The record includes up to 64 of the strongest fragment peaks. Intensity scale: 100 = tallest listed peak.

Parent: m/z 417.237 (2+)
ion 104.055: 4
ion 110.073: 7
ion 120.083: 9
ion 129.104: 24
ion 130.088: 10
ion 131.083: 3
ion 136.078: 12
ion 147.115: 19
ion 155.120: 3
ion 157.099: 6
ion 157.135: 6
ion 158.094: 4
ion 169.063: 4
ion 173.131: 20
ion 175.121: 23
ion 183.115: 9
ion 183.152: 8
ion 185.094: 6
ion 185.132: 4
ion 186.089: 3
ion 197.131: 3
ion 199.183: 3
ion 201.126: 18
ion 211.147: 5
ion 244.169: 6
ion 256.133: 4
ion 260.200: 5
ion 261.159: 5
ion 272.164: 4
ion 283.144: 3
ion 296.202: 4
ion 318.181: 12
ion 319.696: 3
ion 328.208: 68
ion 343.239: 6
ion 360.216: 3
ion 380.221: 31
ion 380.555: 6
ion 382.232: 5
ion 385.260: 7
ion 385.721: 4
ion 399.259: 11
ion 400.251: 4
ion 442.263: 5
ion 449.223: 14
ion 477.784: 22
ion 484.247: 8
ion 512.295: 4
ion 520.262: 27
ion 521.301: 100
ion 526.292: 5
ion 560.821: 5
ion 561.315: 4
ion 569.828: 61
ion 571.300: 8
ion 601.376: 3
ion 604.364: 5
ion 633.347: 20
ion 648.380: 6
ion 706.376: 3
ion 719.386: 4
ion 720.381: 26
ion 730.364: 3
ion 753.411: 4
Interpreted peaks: y1 +K 147.12, y2 +N 261.16, y3 +G 318.18, y4 +M 449.22, y5 +A 520.26, y6 +I 633.35, y7 +S 720.38, b2 +LS 201.13, y1-18 129.10, y1-17 130.09, b2-18 183.12, b3-18 296.20, a2 173.13, internal-SIA 272.16, immonium M 104.06
Top hit: LSIAMGNK - confident, 99%
Modified residues: none
Elemental formula: C35H64N10O11S
Monoisotopic mass: 832.4477 Da
Intensity explained: 29%
Bonds covered: 7 of 7
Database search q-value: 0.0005
Protein: Carboxymuconolactone decarboxylase family protein (RAK27_09100, A0AAW9JTF1)
Position in protein: 137-144

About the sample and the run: Sample conditions: material: bacterial cells; medium: meat simulation medium; time: exponential growth phase. Cleaved with trypsin. Setup: Q Exactive HF-X, HCD.